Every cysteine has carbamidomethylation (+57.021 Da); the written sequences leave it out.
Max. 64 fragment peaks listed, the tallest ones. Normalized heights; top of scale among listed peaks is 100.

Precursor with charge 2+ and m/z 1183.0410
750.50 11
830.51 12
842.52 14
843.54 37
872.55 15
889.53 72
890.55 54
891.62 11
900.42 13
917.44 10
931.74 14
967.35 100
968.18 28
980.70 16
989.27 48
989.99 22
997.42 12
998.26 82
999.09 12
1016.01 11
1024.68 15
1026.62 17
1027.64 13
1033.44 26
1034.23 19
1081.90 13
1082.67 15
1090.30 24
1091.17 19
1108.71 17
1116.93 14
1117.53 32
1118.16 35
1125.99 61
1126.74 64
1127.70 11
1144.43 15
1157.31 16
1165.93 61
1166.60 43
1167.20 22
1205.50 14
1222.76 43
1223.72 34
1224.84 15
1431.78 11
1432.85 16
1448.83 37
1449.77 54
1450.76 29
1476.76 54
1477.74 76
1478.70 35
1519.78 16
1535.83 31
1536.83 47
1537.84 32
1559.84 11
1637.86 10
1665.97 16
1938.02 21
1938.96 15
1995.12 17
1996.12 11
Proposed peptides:
  DANAPTMESPEPVHPSFEAPKN [0.90]
Mods: none; Formula: C102H153N27O36S; Calculated mass: 2364.0692 Da; Precursor mass error: -0.8 ppm; Share of listed intensity explained: 26%; Measured neutral mass: 2364.067 Da
Fragment matches:
y(8) 889.53
y(21)++ 1125.99
b(14) 1476.76
y(11) 1222.76
y(13) 1448.83
y(11) isotope 1223.72
y(14) 1535.83
y(20)++ 1090.30
y(9) 1026.62
y(8)-NH3 872.55
y(9) isotope 1027.64
b(9)-NH3 900.42
b(10)-NH3 or y(18)++ 997.42
b(8) 830.51
y(13)-NH3 1431.78
b(9) 917.44

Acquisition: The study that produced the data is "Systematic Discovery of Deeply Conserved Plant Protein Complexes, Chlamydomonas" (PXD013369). Material from Chlamydomonas reinhardtii was analysed. Sample details: run type: fraction series; strain: UTEX 2337 (cell wall-less); material: whole cells; extract: nuclear extract (CelLytic PN kit); method: size exclusion fractionation (BioSep-SEC-s4000), Orbitrap Fusion; fraction: 27. Digestion was done with trypsin. Fragments were measured at unit resolution, so match them within 0.5 m/z.